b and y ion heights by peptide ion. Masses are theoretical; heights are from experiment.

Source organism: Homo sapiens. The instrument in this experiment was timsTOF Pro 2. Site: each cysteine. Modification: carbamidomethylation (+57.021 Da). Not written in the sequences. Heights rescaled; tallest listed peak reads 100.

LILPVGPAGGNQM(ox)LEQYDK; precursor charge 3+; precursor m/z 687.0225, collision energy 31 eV
340.259 [88.3] (b3)
536.381 [38.3] (b5)
553.262 [60.6] (y4)
593.402 [83.0] (b6)
682.304 [100.0] (y5)
762.343 [60.6] (y14(2+))
795.388 [48.9] (y6)
860.404 [84.0] (y16(2+))
942.424 [35.6] (y7)
973.488 [56.4] (y18(2+))
1117.636 [25.0] (b12)

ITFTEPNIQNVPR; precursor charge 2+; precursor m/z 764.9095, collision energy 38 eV
272.172 [17.8] (y2)
371.240 [65.0] (y3)
463.255 [40.3] (b4)
485.283 [100.0] (y4)
592.298 [34.7] (b5)
613.342 [45.0] (y5)
840.469 [26.7] (y7)
916.477 [20.6] (b8)
937.521 [56.7] (y8)
1044.536 [21.7] (b9)
1066.564 [29.2] (y9)
1167.612 [22.2] (y10)

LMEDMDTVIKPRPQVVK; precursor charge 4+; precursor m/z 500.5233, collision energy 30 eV
345.250 [66.8] (y3)
412.261 [52.6] (y7(2+))
476.309 [58.0] (y8(2+))
489.201 [58.4] (b4)
532.851 [72.1] (y9(2+))
570.361 [74.8] (y5)
582.385 [65.9] (y10(2+))
632.909 [63.3] (y11(2+))
690.422 [60.2] (y12(2+))
755.942 [99.1] (y13(2+))
813.456 [100.0] (y14(2+))
823.515 [87.6] (y7)
877.977 [45.1] (y15(2+))
951.610 [41.2] (y8)
1064.694 [54.0] (y9)
1163.762 [24.8] (y10)

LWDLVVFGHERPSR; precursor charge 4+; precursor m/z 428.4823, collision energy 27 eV
258.156 [80.7] (y4(2+))
359.204 [65.7] (y3)
415.198 [52.8] (b3)
419.718 [46.0] (y7(2+))
493.252 [65.7] (y8(2+))
528.282 [75.0] (b4)
542.786 [100.0] (y9(2+))
592.320 [57.3] (y10(2+))
706.376 [33.1] (y12(2+))
838.428 [39.5] (y7)

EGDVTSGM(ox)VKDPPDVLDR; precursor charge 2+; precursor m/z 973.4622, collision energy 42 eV
401.167 [88.0] (b4)
811.431 [100.0] (y7)
926.458 [74.7] (y8)
1020.467 [38.7] (b10)
1135.494 [48.7] (b11)

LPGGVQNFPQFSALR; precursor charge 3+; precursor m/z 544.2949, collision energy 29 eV
325.187 [61.4] (b4)
359.240 [82.1] (y3)
409.730 [83.6] (y7(2+))
424.255 [53.0] (b5)
446.272 [4.4] (y4)
552.314 [55.0] (b6)
593.341 [62.9] (y5)
666.357 [100.0] (b7)
721.399 [96.0] (y6)
813.425 [22.7] (b8)
818.452 [54.2] (y7)